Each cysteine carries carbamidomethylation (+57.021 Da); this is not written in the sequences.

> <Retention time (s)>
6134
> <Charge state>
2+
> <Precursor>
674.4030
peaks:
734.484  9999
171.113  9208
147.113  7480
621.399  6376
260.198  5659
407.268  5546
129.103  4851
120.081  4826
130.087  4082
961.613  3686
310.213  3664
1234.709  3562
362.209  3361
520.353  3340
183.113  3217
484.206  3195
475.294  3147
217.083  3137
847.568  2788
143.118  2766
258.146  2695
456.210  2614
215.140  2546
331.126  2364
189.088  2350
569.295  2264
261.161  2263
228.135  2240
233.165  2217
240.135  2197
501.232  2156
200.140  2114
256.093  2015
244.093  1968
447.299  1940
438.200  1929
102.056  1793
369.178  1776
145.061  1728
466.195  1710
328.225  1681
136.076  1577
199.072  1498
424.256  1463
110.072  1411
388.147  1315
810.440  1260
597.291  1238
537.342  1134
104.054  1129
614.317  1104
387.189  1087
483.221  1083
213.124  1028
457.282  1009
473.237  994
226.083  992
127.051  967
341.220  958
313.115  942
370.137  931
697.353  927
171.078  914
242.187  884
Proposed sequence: IGSENILTLFIK (near certain)
Elemental formula: C63H106N14O18; Theoretical neutral mass: 1346.7810 Da; Precursor error: +7.8 ppm; Matched intensity: 83%; Bonds covered: 11 of 11; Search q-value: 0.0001; Source protein: CRISPR-associated protein Csh2 (KSMBR1_2764, Q1Q0Z6); Residues whose order the peaks leave open: none
Labelled peaks: y1 (147.113), y2 (260.198), y3 (407.268), y4 (520.353), y5 (621.399), y6 (734.484), y7 (847.568), y8 (961.613), y11 (1234.709), b2 (171.113), b3 (258.146), b4 (387.189), b5 (501.232), b6 (614.317), y1-H2O (129.103), y1-NH3 (130.087), y2-H2O (242.187), b3-H2O (240.135), b4-H2O (369.178), b5-H2O (483.221), b5-NH3 (484.206), b6-NH3 (597.291), b8-H2O (810.440), a2 (143.118), a5 (473.237), int GS-H2O (127.051), int GS (145.061), int SE-CO (189.088), int SE-H2O (199.072), int NI-CO (200.140), int LT (215.140), int SE (217.083), int EN-H2O (226.083), int NI (228.135), int LF-CO (233.165), int EN (244.093), int LF (261.161), int ILT-H2O (310.213), int SEN-H2O (313.115), int ILT (328.225), int SEN (331.126), int NIL (341.220), int TLF (362.209), int GSEN (388.147), int LTLF (475.294), imm E (102.056), imm F (120.081)

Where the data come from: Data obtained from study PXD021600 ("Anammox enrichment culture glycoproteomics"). Species in the dataset: Candidatus Kuenenia stuttgartensis and Candidatus Brocadia sapporoensis. Recorded for this sample: material: enrichment culture biomass. The enzyme used for digestion was trypsin. How were the spectra acquired? On Q Exactive, using HCD.